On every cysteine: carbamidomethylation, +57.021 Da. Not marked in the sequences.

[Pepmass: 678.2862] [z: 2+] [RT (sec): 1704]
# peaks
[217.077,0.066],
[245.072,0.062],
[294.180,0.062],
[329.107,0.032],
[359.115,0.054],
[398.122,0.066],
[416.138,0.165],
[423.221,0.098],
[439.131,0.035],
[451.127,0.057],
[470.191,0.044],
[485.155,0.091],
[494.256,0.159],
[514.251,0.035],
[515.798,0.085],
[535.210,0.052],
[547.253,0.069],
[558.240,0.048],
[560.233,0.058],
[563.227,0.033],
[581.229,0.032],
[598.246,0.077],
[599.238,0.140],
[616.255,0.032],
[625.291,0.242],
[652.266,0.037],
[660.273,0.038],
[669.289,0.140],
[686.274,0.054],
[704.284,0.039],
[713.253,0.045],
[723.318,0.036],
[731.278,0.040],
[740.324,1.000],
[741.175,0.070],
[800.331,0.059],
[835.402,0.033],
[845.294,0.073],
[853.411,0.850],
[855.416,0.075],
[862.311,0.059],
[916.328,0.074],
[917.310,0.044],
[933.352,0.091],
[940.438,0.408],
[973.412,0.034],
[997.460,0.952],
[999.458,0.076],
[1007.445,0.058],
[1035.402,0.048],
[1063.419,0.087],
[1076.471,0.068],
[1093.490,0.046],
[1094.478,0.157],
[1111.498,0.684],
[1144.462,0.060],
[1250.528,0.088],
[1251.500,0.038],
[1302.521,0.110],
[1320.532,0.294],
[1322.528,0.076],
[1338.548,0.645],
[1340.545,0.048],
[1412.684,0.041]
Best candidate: DENGSLDMAEFK
Certainty: 99%
Runners-up: none close
PTMs: none
Molecular formula: C56H86N14O23S
Calculated mass: 1354.5711 Da
Error: -9.8 ppm
Explained intensity: 67%
Bond coverage: 9 of 11
Protein match: Calcium-binding protein NCS-1 (PDIGIT_LOCUS8124, A0A9W4UEP1)
Location: 159-170
Precursor neutral mass: 1354.558 Da
Ion assignments: 217.077 a2, 245.072 b2, 294.180 y2, 359.115 b3, 398.122 b4-H2O, 416.138 b4, 423.221 y3, 485.155 b5-H2O, 494.256 y4, 547.253 y10-H2O²⁺, 598.246 b6-H2O, 616.255 b6, 625.291 y5, 669.289 precursor-H2O²⁺, 731.278 b7, 740.324 y6, 835.402 y7-H2O, 845.294 b8-NH3, 853.411 y7, 862.311 b8, 916.328 b9-NH3, 933.352 b9, 940.438 y8, 997.460 y9, 1093.490 y10-H2O, 1094.478 y10-NH3, 1111.498 y10

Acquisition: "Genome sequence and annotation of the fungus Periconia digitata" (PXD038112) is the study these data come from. Source organism: Periconia digitata. Sample conditions: strain: Y3 (CNCM I-4278); material: mycelium. Digestion: trypsin. Instrument of acquisition: timsTOF Pro.